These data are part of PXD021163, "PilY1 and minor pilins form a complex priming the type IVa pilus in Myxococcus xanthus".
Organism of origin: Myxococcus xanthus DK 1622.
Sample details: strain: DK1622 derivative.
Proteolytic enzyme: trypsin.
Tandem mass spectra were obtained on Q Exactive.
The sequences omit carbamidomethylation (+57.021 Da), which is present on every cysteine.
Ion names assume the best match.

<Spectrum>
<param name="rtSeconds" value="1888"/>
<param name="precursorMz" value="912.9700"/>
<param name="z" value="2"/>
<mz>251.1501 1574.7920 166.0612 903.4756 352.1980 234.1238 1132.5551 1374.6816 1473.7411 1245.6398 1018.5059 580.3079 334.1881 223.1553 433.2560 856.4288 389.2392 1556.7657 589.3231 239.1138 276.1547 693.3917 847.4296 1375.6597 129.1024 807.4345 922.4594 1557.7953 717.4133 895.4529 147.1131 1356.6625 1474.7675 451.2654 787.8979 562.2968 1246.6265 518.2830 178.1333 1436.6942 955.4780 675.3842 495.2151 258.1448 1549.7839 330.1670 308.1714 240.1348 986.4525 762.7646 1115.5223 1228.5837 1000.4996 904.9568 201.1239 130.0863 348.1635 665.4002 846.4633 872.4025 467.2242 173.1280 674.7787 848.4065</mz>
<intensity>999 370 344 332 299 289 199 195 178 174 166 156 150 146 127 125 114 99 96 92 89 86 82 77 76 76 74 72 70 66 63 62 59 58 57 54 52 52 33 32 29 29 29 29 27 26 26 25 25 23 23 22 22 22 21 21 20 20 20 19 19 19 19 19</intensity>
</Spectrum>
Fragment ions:
147.1131 → y1 +K
276.1547 → y2 +E
389.2392 → y3 +L
518.2830 → y4 +E
589.3231 → y5 +A
717.4133 → y6 +K
846.4633 → y7 +E
903.4756 → y8 +G
1018.5059 → y9 +D
1132.5551 → y10 +N
1245.6398 → y11 +L
1374.6816 → y12 +E
1473.7411 → y13 +V
1574.7920 → y14 +T
787.8979 → y14^2
856.4288 → y15^2 +H
251.1501 → b2 +IH
352.1980 → b3 +T
451.2654 → b4 +V
580.3079 → b5 +E
693.3917 → b6 +L
807.4345 → b7 +N
922.4594 → b8 +D
1436.6942 → b13
1549.7839 → b14 +L
129.1024 → y1-H2O
130.0863 → y1-NH3
258.1448 → y2-H2O
1000.4996 → y9-H2O
1115.5223 → y10-NH3
1356.6625 → y12-H2O
1556.7657 → y14-H2O
847.4296 → y15-H2O^2
334.1881 → b3-H2O
433.2560 → b4-H2O
562.2968 → b5-H2O
675.3842 → b6-H2O
223.1553 → a2
665.4002 → a6
173.1280 → int. TV-CO
201.1239 → int. TV
239.1138 → int. HT
330.1670 → int. TVE
467.2242 → int. HTVE
Assignment: IHTVELNDGEKAELEK, very high, 99%
PTMs: none
Theoretical neutral mass: 1823.9265 Da
Precursor error: -0.6 ppm
Cleavages seen: 15 of 15
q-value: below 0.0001
Protein match: Malate dehydrogenase (mdh, Q6ZZC6)
Location: 285-300
Organism: Myxococcus xanthus